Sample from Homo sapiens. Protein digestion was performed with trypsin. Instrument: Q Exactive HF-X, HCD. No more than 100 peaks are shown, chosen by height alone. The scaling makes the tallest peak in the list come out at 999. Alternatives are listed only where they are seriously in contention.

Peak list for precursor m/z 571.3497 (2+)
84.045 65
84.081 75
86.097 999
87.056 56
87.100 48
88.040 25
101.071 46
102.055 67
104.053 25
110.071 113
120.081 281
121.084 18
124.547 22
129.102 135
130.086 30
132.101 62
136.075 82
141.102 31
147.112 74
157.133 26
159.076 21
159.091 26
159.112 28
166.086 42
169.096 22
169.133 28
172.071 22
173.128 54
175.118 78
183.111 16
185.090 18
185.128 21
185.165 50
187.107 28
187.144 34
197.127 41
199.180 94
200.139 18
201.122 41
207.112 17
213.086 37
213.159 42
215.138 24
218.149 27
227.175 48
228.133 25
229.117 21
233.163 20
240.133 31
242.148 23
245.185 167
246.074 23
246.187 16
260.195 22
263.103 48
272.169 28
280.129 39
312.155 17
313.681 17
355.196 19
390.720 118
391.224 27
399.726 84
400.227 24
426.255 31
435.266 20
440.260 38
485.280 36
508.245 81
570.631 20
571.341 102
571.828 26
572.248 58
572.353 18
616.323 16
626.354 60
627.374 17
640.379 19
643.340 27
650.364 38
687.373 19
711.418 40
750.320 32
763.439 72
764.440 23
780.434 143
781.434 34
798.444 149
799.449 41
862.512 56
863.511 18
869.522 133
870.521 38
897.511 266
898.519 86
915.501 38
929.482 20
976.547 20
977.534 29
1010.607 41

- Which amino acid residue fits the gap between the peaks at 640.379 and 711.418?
  Gap of 71.039 observed, consistent with residue mass 71.037 for alanine (A).

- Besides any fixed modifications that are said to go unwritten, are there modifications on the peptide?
  No modification to report.

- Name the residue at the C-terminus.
  L/I, leucine or isoleucine.

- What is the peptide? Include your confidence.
  STRVPVASVLI (99%)

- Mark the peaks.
  132.101 = y1, 245.185 = y2, 640.379 = b6, 711.418 = b7, 798.444 = b8, 399.726 = b8^2+, 897.511 = b9, 1010.607 = b10, 227.175 = y2-18, 780.434 = b8-18, 390.720 = b8-18^2+, 440.260 = b9-18^2+, 869.522 = a9, 355.196 = internal PVAS, 86.097 = imm(L/I), 87.100 = imm(L/I) iso1, 246.187 = y2 iso1, 391.224 = b8-18^2+ iso1, 400.227 = b8^2+ iso1, 781.434 = b8-18 iso1, 799.449 = b8 iso1, 870.521 = a9 iso1, 898.519 = b9 iso1